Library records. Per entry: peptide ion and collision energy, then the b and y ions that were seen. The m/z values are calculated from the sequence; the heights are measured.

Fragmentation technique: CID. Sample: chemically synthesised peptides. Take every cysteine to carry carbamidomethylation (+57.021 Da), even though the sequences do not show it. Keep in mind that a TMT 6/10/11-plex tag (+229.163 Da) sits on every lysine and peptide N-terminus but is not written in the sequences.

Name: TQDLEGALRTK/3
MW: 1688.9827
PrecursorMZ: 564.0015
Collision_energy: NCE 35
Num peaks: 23
317.216 10 y3++
331.218 50 b1
373.758 20 y4++
376.276 120 y1
409.276 20 y5++
437.787 999 y6++
459.276 90 b2
477.323 260 y2
502.309 40 y7++
558.851 909 y8++
574.303 599 b3
607.341 120 b9++
616.364 230 y9++
657.864 60 b10++
680.393 130 y10++
687.387 80 b4
746.509 10 y4
816.430 360 b5
817.546 140 y5
873.452 70 b6
874.567 50 y6
944.489 110 b7
1057.573 20 b8

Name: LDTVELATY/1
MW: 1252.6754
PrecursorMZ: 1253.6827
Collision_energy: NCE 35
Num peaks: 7
458.281 375 b2
559.329 250 b3
658.397 375 b4
787.440 999 b5
900.524 905 b6
971.561 968 b7
1072.609 343 b8

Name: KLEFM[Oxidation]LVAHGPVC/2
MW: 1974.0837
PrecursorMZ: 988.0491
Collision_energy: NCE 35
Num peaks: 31
375.170 50 y3
426.723 10 y8++
432.191 170 y4
569.250 200 y5
573.775 10 y10++
587.428 120 b1
618.875 90 b6++
638.297 20 y11++
640.287 170 y6
668.409 200 b7++
694.839 50 y12++
700.512 70 b2
703.928 360 b8++
739.356 40 y7
772.457 380 b9++
800.968 420 b10++
829.555 130 b3
849.494 90 b11++
852.440 200 y8
899.029 999 b12++
976.623 40 b4
999.475 20 y9
1123.659 30 b5
1146.543 60 y10
1236.743 80 b6
1275.586 20 y11
1335.811 290 b7
1388.670 60 y12
1406.848 290 b8
1543.907 140 b9
1600.929 40 b10

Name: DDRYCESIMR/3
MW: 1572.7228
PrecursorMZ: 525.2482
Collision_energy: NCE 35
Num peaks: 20
175.119 163 y1
306.159 23 y2
308.666 46 b3++
345.197 395 b1
390.198 23 b4++
398.178 70 y6++
419.243 46 y3
460.224 209 b2
470.213 46 b5++
506.276 511 y4
534.734 23 b6++
557.760 395 y8++
578.251 209 b7++
615.274 999 y9++
634.793 232 b8++
635.318 232 y5
700.313 488 b9++
779.389 23 b4
795.349 70 y6
958.412 46 y7

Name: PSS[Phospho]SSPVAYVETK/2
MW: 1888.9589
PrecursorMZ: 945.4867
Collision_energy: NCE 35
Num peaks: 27
376.276 629 y1
414.255 80 b2
470.271 20 y6++
477.323 290 y2
568.332 30 y8++
581.253 30 b3
606.366 280 y3
611.848 40 y9++
655.364 60 y10++
668.285 60 b4
705.434 380 y4
755.317 200 b5
782.379 80 y12++
852.370 999 b6
868.498 310 y5
951.439 40 b7
1022.476 140 b8
1038.603 60 y7
1135.656 989 y8
1185.539 180 b9
1222.688 240 y9
1284.607 160 b10
1309.720 519 y10
1413.650 120 b11
1476.719 50 y11
1514.698 120 b12
1563.750 60 y12

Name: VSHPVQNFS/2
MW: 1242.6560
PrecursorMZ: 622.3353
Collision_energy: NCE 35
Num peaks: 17
253.118 10 y2
325.695 50 b4++
329.239 20 b1
367.161 10 y3
375.229 70 b5++
416.271 40 b2
439.258 420 b6++
495.220 110 y4
496.280 889 b7++
553.330 619 b3
569.814 999 b8++
650.382 20 b4
691.341 300 y6
749.451 509 b5
828.400 10 y7
877.509 130 b6
915.432 10 y8

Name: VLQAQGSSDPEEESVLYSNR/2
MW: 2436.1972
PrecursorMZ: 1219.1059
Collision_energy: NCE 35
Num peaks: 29
376.194 10 y3
442.323 40 b2
539.257 40 y4
570.381 90 b3
641.418 60 b4
652.341 40 y5
751.410 20 y6
769.477 90 b5
826.498 30 b6
838.442 70 y7
913.530 40 b7
967.484 60 y8
1000.562 30 b8
1096.527 50 y9
1115.589 819 b9
1322.622 999 y11
1341.685 30 b11
1437.649 30 y12
1470.727 40 b12
1524.681 30 y13
1599.770 40 b13
1611.713 30 y14
1668.735 100 y15
1686.802 10 b14
1785.870 20 b15
1796.793 20 y16
1867.830 50 y17
1898.954 30 b16
1995.889 20 y18

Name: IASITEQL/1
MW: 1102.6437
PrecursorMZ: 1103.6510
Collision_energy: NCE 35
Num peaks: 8
343.254 50 b1
414.291 90 b2
501.323 140 b3
614.407 180 b4
715.455 210 b5
761.404 20 y7
844.498 480 b6
972.556 999 b7

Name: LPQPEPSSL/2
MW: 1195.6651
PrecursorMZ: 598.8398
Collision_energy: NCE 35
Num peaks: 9
219.134 20 y2
343.254 120 b1
403.219 759 y4
532.261 460 y5
568.366 519 b3
629.314 470 y6
794.461 999 b5
854.425 130 y8
978.546 50 b7

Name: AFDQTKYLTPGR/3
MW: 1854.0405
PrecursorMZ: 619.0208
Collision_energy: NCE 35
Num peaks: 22
175.119 10 y1
301.207 80 b1
329.193 130 y3
430.241 80 y4
448.276 60 b2
532.327 60 y7++
543.325 70 y5
563.303 999 b3
575.337 190 b6++
582.851 40 y8++
646.880 919 y9++
656.869 220 b7++
691.361 60 b4
704.393 100 y10++
706.388 110 y6
713.411 250 b8++
763.935 549 b9++
777.927 240 y11++
792.409 30 b5
812.461 20 b10++
840.972 360 b11++
1063.646 20 y7